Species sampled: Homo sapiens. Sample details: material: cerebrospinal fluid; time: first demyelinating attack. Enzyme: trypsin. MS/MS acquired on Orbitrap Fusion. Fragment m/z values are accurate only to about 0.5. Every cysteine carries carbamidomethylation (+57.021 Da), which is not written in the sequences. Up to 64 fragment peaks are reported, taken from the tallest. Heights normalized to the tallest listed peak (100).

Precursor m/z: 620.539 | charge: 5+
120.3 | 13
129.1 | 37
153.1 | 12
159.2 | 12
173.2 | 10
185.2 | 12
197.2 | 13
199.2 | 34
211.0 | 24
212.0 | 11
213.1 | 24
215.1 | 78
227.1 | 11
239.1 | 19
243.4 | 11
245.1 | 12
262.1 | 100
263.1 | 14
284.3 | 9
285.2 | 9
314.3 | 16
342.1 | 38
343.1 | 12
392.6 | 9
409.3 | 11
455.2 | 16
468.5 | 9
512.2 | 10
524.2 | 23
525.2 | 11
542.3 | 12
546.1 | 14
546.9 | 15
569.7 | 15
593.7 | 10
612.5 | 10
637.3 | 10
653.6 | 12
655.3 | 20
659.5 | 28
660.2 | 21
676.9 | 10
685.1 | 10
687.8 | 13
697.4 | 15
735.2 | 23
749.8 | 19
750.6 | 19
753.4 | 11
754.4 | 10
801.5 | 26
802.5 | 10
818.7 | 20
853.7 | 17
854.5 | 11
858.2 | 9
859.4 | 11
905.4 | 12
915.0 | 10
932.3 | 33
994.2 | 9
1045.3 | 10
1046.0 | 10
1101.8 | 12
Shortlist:
  EIPDEISILLLGVAHFKGQWVTKFDSR - 0.99
Modified residues: none | Chemical formula: C144H224N36O40 | Monoisotopic mass: 3097.6601 Da | From protein: Pigment epithelium-derived factor (SERPINF1, P36955) | Residues: 198-224 | Organism: Homo sapiens
Annotation:
m/z 120.3: imm. F
m/z 159.2: imm. W
m/z 215.1: a(2)
m/z 245.1: y(2)-17
m/z 262.1: y(2)
m/z 455.2: b(4)
m/z 524.2: y(4)
m/z 525.2: y(4) iso1
m/z 546.1: y(13)^3+
m/z 612.5: y(10)^2+
m/z 753.4: y(6)
m/z 818.7: y(13)^2+
m/z 932.3: y(16)^2+
m/z 1045.3: y(18)^2+
m/z 1101.8: y(19)^2+